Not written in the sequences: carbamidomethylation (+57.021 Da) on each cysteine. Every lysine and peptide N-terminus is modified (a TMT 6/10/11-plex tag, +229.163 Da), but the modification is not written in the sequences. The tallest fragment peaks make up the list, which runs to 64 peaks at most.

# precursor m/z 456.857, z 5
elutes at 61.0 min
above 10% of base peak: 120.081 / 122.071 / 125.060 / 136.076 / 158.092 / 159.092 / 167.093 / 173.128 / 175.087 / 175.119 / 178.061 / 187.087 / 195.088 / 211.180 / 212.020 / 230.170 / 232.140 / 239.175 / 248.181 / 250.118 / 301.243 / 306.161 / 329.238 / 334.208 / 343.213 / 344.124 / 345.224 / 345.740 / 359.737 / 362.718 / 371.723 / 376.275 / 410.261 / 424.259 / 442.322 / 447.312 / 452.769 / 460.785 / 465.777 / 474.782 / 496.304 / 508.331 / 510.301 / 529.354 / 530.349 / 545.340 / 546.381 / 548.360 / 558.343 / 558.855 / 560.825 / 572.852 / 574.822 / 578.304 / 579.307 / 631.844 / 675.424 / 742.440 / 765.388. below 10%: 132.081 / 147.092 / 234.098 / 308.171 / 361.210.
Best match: MKETAENYLGHTAK - confident, 99%
PTMs: only the fixed ones; Calculated monoisotopic mass: 2279.2552 Da; Cleavages seen: 12 of 13; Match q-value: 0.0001; Protein match: Stress-70 protein, mitochondrial (Hspa9, P38647); Residues: 174-187; Taxon: Mus musculus
Peak labels: 136.076 -> immonium Y; 230.170 -> intact tag; 308.171 -> int(LGH); 334.208 -> y4-18^2; 343.213 -> y4^2; 359.737 -> b2^2; 361.210 -> b1; 362.718 -> y5-18^2; 371.723 -> y5^2; 376.275 -> y1; 424.259 -> b3^2; 447.312 -> y2; 465.777 -> b4-18^2; 474.782 -> b4^2; 510.301 -> b5^2; 530.349 -> y3-18; 548.360 -> y3; 574.822 -> b6^2; 578.304 -> b11^3; 631.844 -> b7^2; 742.440 -> y5

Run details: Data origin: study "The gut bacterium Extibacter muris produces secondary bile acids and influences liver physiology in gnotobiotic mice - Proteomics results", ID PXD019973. Sample species: Mus musculus. The sample: material: liver. Digestion: trypsin. Instrument | Q Exactive HF.